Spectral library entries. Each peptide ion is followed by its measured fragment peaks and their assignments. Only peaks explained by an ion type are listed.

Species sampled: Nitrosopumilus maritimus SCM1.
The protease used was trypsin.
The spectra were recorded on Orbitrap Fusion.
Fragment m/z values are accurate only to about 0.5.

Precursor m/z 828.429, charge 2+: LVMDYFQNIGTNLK
130.1: 9.6 "y1-NH3"
136.1: 20.5 "imm(Y)"
147.1: 28.0 "y1"
185.2: 100.0 "a2"
213.2: 88.0 "b2"
260.2: 25.1 "y2"
357.2: 10.8 "y3-NH3"
374.2: 12.7 "y3"
459.3: 20.5 "b4"
475.3: 14.1 "y4"
532.3: 73.9 "y5"
533.3: 14.9 "y5 iso1"
645.4: 22.9 "y6"
741.4: 14.6 "a6"
759.5: 56.2 "y7"
760.4: 10.7 "y7 iso1"
771.9: 15.5 "y13^2+"
819.5: 15.2 "precursor-H2O^2+"
870.5: 32.3 "y8-NH3"
887.5: 46.6 "y8"
888.5: 21.5 "y8 iso1"
1017.5: 12.1 "y9-NH3"
1034.6: 98.6 "y9"
1035.6: 35.0 "y9 iso1"
1197.7: 49.8 "y10"
1198.7: 25.2 "y10 iso1"
1295.7: 8.7 "y11-NH3"
1312.7: 67.4 "y11"
1313.7: 28.2 "y11 iso1"
1443.8: 54.2 "y12"
1444.8: 45.7 "y12 iso1"
1542.7: 12.6 "y13"
Match probability: 0.99

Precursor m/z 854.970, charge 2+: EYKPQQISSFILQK
147.1: 13.0 "y1"
257.2: 11.8 "y2-H2O"
258.2: 21.1 "y2-NH3"
265.2: 15.3 "a2"
275.2: 18.9 "y2"
293.2: 5.4 "b2"
388.3: 15.4 "y3"
389.2: 4.8 "y3 iso1"
403.3: 9.1 "b3-H2O"
421.2: 6.6 "b3"
501.4: 9.0 "y4"
618.3: 8.6 "a5"
628.5: 4.3 "b5-H2O"
644.9: 12.0 "y11^2+"
735.4: 8.1 "y6"
790.5: 4.6 "y13^2+"
822.5: 17.2 "y7"
823.5: 9.5 "y7 iso1"
846.0: 29.4 "precursor-H2O^2+"
935.5: 9.3 "y8"
936.6: 6.5 "y8 iso1"
1043.6: 7.9 "b9-H2O"
1046.7: 5.0 "y9-NH3"
1063.7: 10.3 "y9"
1064.7: 6.0 "y9 iso1"
1190.6: 6.9 "b10-H2O"
1191.7: 10.8 "y10"
1192.7: 6.0 "y10 iso1"
1208.6: 6.1 "b10"
1270.8: 4.5 "y11-H2O"
1271.6: 9.0 "y11-NH3"
1272.8: 5.4 "y11-NH3 iso1"
1288.8: 100.0 "y11"
1289.8: 89.2 "y11 iso1"
1303.7: 4.6 "b11-H2O"
1321.8: 6.5 "b11"
1322.7: 5.8 "b11 iso1"
1434.8: 5.1 "b12"
Match probability: 0.99

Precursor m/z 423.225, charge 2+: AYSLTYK
129.1: 59.4 "y1-H2O"
136.1: 100.0 "imm(Y)"
147.1: 60.7 "y1"
207.1: 84.7 "a2"
217.1: 10.7 "b2-H2O"
235.2: 12.7 "b2"
294.2: 20.9 "a3"
310.2: 22.4 "y2"
411.3: 27.3 "y3"
412.3: 4.6 "y3 iso1"
524.4: 8.1 "y4"
611.4: 72.8 "y5"
612.4: 21.7 "y5 iso1"
774.4: 19.1 "y6"
775.4: 6.8 "y6 iso1"
Match probability: 0.99

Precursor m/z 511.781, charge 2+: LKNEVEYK
129.2: 100.0 "y1-H2O"
136.1: 4.6 "imm(Y)"
147.1: 11.5 "y1"
225.2: 3.0 "b2-NH3"
242.2: 13.0 "b2"
292.3: 2.5 "y2-H2O"
310.2: 31.1 "y2"
356.3: 2.6 "b3"
421.2: 6.8 "y3-H2O"
422.3: 1.2 "y3-H2O iso1"
439.2: 7.7 "y3"
440.3: 2.3 "y3 iso1"
455.3: 33.4 "y7^2+"
485.3: 2.0 "b4"
502.8: 2.2 "precursor-H2O^2+"
538.3: 8.5 "y4"
539.4: 2.3 "y4 iso1"
649.4: 2.4 "y5-H2O"
667.4: 9.0 "y5"
668.4: 3.2 "y5 iso1"
713.4: 5.7 "b6"
714.4: 1.5 "b6 iso1"
764.4: 4.3 "y6-NH3"
765.4: 1.9 "y6-NH3 iso1"
781.4: 83.0 "y6"
782.4: 39.0 "y6 iso1"
892.5: 2.1 "y7-NH3"
909.5: 10.9 "y7"
910.5: 5.9 "y7 iso1"
Match probability: 0.99